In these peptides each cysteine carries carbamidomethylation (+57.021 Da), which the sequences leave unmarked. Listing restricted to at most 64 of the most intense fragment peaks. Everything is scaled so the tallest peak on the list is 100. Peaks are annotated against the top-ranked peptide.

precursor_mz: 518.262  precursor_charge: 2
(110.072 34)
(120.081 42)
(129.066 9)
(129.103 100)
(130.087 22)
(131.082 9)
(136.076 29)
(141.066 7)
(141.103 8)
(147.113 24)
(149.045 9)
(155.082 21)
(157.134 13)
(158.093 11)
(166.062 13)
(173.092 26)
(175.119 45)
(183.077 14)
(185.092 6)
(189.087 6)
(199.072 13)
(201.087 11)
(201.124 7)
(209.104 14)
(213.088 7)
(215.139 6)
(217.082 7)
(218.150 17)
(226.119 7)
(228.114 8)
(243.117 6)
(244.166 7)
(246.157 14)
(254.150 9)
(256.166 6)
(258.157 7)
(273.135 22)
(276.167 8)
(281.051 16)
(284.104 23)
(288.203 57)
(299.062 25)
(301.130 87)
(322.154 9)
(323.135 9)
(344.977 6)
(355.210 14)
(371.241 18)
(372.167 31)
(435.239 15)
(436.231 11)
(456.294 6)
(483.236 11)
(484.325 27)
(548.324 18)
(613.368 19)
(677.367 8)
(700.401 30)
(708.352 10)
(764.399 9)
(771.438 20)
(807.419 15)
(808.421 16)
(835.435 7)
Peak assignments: y1-NH3 at 158.09, a2 at 173.09, y1 at 175.12, b2-H2O at 183.08, b2 at 201.09, y2-CH4SO at 258.16, y2 at 322.15, y3-CH4SO at 371.24, y3 at 435.24, y4-CH4SO at 484.33, y4 at 548.32, y5-CH4SO at 613.37, y5 at 677.37, y6-CH4SO at 700.40, y6 at 764.40, y7-CH4SO at 771.44, y7 at 835.44
Best candidate: EAASELLM(ox)R
Posterior probability: 0.99
Next best: none found
Calculated monoisotopic mass: 1034.5066 Da
Matched intensity: 25%
Protein: Spectrin beta chain, non-erythrocytic 1 (Sptbn1, Q62261)
Precursor neutral mass: 1034.509 Da
Stretches of unproven order: E1-A2

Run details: The origin of the sample is Mus musculus. The sample: strain: C57BL/6J; material: isolated lung alveolar type 2 cells; genotype: wild type (WT/CreERT). The protease used was trypsin. Note that the data were acquired on Q Exactive HF with HCD fragmentation.